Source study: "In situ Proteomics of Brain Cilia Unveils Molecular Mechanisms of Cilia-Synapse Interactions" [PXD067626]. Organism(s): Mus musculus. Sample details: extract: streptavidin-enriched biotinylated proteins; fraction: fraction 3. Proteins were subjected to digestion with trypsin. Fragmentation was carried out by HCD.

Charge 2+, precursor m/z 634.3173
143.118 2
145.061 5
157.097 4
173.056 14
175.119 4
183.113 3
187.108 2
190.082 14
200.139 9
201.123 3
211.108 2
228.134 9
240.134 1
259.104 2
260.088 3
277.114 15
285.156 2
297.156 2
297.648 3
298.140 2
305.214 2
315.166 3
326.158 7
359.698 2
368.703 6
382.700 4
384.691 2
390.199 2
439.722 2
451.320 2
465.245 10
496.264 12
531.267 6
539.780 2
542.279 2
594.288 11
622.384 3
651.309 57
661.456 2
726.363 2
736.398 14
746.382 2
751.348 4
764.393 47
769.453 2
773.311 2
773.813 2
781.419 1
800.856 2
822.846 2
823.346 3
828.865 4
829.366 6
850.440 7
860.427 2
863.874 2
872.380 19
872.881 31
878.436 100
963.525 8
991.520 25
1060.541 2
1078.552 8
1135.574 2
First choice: [TMTpro]-C[Carbamidomethyl]EGINISGN - very strong, 99%
Modified residues: a TMTpro tag on the N-terminus and carbamidomethylation on C1
Monoisotopic mass: 1266.6199 Da
Precursor mass error: +0.1 ppm
Intensity explained: 71%
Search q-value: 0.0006
Cleavage: one end was not made by the enzyme
Ion assignments:
SG internal: 145.06
y_2-NH3: 173.06
IS-H2O internal: 183.11
y_2: 190.08
IN-CO internal: 200.14
IS internal: 201.12
IN internal: 228.13
y_3-H2O: 259.10
y_3-NH3: 260.09
y_3: 277.11
GIN internal: 285.16
NIS-H2O internal: 297.16
tag ion: 305.21
NIS internal: 315.17
y_4: 390.20
b_1: 465.25
b_2: 594.29
b_3: 651.31
a_4: 736.40
b_4-H2O: 746.38
b_4: 764.39
a_5: 850.44
b_5-H2O: 860.43
b_5: 878.44
a_6: 963.53
b_6: 991.52
b_7-H2O: 1060.54
b_7: 1078.55
b_8: 1135.57